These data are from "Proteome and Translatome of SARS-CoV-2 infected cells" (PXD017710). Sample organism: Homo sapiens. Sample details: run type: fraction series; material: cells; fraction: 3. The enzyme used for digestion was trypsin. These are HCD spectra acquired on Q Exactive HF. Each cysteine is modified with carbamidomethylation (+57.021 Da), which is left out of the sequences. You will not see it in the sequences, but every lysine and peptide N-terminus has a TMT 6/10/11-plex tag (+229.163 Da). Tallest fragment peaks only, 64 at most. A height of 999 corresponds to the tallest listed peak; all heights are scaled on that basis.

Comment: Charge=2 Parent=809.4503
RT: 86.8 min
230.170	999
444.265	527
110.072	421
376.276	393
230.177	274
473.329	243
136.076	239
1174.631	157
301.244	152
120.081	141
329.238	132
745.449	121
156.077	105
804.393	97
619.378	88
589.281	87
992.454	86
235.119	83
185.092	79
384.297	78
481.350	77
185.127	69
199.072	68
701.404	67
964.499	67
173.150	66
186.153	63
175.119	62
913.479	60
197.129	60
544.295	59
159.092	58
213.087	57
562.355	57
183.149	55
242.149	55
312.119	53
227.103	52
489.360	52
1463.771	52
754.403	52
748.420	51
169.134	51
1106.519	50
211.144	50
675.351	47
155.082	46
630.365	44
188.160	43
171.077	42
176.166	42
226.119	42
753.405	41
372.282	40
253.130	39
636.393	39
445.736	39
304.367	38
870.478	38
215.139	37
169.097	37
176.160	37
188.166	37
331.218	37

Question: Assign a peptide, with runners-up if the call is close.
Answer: {"VDPLSEEGWK": "99%"}

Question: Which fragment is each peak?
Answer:
- y1, 376.276
- y2, 562.355
- y3, 619.378
- y4, 748.420
- y6, 964.499
- y8, 1174.631
- b1, 329.238
- b2, 444.265
- b6, 870.478
- b4-18, 636.393
- a1, 301.244
- immonium W, 159.092
- whole tag, 230.170

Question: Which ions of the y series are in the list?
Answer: y1, y2, y3, y4, y6 and y8.

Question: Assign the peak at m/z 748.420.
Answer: The peak at m/z 748.420 is assigned to y4, which represents the last 4 residues (EGWK), charge 1+.